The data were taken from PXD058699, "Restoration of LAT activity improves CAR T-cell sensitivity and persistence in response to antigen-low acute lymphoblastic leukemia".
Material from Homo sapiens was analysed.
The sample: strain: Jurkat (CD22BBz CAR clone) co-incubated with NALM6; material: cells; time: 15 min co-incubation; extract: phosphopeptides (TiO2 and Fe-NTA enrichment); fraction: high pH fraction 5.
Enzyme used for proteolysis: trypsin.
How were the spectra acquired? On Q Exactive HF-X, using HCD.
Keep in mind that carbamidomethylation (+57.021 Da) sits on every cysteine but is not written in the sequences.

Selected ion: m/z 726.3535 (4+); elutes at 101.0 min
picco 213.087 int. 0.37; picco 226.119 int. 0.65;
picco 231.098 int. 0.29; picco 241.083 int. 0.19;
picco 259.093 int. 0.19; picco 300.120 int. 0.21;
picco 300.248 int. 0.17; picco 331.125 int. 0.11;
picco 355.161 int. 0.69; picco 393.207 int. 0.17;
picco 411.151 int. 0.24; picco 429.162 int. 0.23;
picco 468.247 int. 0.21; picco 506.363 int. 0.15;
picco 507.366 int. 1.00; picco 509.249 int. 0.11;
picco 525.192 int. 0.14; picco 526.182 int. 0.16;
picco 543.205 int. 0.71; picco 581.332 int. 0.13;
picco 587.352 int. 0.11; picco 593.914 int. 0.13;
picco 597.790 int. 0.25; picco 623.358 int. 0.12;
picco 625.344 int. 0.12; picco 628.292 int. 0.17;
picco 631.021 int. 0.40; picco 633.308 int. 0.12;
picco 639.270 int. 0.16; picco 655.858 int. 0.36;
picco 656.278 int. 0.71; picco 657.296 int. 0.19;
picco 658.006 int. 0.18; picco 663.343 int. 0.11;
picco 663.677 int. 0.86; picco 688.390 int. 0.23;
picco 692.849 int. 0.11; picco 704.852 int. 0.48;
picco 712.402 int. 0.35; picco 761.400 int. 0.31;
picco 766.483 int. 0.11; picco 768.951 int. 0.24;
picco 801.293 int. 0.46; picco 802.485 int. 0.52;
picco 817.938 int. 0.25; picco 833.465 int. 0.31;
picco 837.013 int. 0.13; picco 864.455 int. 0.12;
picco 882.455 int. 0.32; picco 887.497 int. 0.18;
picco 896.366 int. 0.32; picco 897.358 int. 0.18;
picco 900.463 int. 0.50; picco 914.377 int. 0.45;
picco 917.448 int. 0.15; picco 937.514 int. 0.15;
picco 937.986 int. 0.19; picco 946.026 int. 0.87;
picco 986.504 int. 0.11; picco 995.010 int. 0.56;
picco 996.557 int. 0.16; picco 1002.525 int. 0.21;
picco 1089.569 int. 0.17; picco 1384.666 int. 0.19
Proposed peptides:
1. EEPDSENIPQELLSNLGHPES(+79.97)PPR(+6.02)K(+4.03): good, 90%
Molecular formula: C114[13C]6H187[2H]4N34O47P
Calculated monoisotopic mass: 2901.3791 Da
Mass error: +2.0 ppm
Bond coverage: 9 of 24
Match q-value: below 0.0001
Source protein: S-phase kinase-associated protein 2 (SKP2, Q13309)
Organism: Homo sapiens
Neutral mass: 2901.385 Da
Residues the ladder does not order: P3-N7, P9-Q10, S14-H18, P19-S21, P22-K25
What each peak is: 213.087 [internal-PD]; 226.119 [internal-PQ]; 231.098 [a2]; 241.083 [b2-H2O]; 259.093 [b2]; 300.120 [internal-PDS]; 331.125 [internal-SEN]; 355.161 [internal-PQE]; 393.207 [y6-H2O²⁺]; 429.162 [internal-EPDS]; 468.247 [internal-IPQE]; 507.366 [y4]; 543.205 [internal-PDSEN]; 581.332 [internal-PQELL]; 655.858 [y12-H3PO4²⁺]; 663.677 [y17³⁺]; 704.852 [y12²⁺]; 712.402 [y13-H3PO4²⁺]; 761.400 [y13²⁺]; 768.951 [y14-H3PO4²⁺]; 801.293 [b7]; 802.485 [y7-H3PO4]; 817.938 [y14²⁺]; 833.465 [y15-H3PO4²⁺]; 882.455 [y15²⁺]; 896.366 [b8-H2O]; 897.358 [b8-NH3]; 900.463 [y7]; 914.377 [b8]; 937.986 [y16-NH3²⁺]; 946.026 [y17-H3PO4²⁺]; 986.504 [y17-NH3²⁺]; 995.010 [y17²⁺]; 996.557 [y9-H3PO4]